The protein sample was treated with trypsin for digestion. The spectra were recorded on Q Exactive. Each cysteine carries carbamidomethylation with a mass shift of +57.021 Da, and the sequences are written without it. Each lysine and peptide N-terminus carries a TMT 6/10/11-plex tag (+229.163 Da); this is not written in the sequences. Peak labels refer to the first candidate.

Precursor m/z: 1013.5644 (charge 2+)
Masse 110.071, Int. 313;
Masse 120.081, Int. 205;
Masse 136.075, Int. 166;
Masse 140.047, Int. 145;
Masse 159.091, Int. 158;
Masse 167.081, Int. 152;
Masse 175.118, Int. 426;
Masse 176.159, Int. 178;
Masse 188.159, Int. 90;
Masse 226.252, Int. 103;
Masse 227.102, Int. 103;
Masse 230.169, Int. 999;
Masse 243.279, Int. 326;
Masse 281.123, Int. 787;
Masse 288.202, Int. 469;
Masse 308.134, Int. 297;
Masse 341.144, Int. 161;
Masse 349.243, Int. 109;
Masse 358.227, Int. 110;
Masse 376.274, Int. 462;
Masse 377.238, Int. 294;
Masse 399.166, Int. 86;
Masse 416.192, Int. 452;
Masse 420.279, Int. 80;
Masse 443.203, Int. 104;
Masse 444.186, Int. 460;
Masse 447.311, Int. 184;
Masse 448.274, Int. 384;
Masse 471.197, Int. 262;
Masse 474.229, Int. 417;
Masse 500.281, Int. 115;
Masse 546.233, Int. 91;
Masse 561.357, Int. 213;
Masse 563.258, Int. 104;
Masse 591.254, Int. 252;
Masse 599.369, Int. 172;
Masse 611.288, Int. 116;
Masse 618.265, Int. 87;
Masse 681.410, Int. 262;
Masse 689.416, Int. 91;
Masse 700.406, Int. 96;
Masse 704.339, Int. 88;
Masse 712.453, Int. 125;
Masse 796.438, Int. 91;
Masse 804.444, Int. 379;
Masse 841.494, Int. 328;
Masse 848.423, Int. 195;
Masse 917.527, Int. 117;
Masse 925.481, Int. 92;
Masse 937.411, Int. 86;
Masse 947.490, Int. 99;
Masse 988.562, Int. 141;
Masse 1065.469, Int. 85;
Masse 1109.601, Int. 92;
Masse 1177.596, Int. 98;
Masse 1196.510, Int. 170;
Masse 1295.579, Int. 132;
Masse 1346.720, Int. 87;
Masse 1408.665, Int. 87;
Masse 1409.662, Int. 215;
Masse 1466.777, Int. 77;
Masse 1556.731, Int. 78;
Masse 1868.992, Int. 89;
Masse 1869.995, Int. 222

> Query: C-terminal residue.
Lysine, written K.

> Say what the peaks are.
230.17	intact tag
376.27	y1
448.27	b2
804.44	b5
377.24	b1
681.41	y4
561.36	b3
120.08	imm(F)
447.31	y2
988.56	b7
917.53	b6
349.24	a1
925.48	y6
1109.60	y8
796.44	y5
689.42	b4
420.28	a2

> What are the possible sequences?
FAIQDIAIEDSFAK [0.99]

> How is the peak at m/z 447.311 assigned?
Peak at m/z 447.311, assigned y2: the last 2 residues (AK), charge 1+.

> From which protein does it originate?
Alpha actinin (NEMVEDRAFT_v1g206855, A7S4X0), residues 130 to 143.

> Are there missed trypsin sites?
None present.